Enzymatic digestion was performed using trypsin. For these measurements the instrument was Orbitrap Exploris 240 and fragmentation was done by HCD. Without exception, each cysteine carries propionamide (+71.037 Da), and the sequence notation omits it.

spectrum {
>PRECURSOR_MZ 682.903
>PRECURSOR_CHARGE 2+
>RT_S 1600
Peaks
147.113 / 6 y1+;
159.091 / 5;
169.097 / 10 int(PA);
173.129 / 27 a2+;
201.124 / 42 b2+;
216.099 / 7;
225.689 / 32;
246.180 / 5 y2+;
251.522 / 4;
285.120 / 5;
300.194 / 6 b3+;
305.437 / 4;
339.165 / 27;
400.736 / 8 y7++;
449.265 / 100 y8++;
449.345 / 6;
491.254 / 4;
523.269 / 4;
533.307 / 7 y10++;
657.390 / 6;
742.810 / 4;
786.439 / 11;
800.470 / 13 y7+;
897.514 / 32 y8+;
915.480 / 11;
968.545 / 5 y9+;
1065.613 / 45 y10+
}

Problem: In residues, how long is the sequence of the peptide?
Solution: 13 residues.

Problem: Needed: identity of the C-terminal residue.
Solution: K, lysine.

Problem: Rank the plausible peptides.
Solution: SIVPAPPLVACVK
Confidence in the match: secure
Close rivals: -

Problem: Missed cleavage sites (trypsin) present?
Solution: Zero missed sites.

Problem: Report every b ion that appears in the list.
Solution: b2 and b3.

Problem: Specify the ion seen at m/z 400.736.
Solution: It is y7++ at m/z 400.736: the last 7 residues (PLVACVK), charge 2+.